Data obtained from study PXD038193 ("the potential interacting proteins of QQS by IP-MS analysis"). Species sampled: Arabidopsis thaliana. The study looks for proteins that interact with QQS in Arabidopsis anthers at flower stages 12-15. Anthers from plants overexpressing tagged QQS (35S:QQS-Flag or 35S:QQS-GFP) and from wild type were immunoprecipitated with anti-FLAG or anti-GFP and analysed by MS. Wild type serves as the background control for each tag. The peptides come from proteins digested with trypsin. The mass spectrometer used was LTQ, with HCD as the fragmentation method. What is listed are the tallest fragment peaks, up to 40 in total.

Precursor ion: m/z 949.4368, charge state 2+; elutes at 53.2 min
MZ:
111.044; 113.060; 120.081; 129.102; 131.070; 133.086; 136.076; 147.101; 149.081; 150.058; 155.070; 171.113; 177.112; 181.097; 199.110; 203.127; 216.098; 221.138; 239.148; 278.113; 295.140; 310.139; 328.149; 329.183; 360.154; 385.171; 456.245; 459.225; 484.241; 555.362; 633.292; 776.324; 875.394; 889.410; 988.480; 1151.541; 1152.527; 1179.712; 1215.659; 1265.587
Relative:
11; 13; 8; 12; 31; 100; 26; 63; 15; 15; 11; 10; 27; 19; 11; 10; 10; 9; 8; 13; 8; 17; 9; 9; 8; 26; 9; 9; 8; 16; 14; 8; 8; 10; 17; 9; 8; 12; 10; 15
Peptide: IPDFVEGMVYNPTEGVM
Assignment confidence: fairly confident, 90%
Elemental formula: C85H128N18O27S2 | Monoisotopic mass: 1896.8638 Da | Mass error: -2.5 ppm | Share of listed intensity explained: 18% | Cleavages seen: 5 of 16 | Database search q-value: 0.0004 | Protein: Delta(24)-sterol reductase (DIM, Q39085) | Protein positions: 268-284 | Organism: Arabidopsis thaliana | Measured neutral mass: 1896.859 Da
Interpreted peaks:
136.076: Y immonium
988.480: b9
1265.587: b11
150.058: y1
633.292: y6
889.410: b8
1151.541: b10
120.081: F immonium